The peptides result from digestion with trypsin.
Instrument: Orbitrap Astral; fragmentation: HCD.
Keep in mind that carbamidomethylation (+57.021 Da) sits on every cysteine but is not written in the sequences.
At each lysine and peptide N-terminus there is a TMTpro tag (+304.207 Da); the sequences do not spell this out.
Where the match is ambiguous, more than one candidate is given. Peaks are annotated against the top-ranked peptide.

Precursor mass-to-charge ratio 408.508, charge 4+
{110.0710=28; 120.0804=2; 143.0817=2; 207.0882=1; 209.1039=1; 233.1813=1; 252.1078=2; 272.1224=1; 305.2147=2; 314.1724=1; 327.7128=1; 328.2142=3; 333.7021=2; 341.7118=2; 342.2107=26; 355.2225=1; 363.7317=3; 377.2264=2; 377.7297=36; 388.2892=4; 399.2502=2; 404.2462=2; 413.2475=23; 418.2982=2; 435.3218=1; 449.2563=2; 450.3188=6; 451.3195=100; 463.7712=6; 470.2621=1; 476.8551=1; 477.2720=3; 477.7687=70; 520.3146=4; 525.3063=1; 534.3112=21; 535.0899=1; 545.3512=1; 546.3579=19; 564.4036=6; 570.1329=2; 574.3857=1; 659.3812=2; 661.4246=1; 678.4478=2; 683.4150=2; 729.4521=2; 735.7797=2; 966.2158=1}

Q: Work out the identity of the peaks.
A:
451.3195,y1
564.4036,y2
418.2982,b1
546.3579,b2
683.4150,b3
342.2107,b3++
377.7297,b4++
413.2475,b5++
477.7687,b6++
534.3112,b7++
525.3063,b7-H2O++
143.0817,int. AA
209.1039,int. HA
272.1224,int. AAE
314.1724,int. AEL
110.0710,imm(H)
305.2147,intact tag

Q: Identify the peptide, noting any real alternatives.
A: LQHAAELIK
How sure: 0.99

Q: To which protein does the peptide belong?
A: Programmed cell death 6-interacting protein (PDCD6IP, Q8WUM4), residues 277 to 285.

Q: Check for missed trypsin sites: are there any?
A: It has none.

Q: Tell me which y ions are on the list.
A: y1 and y2.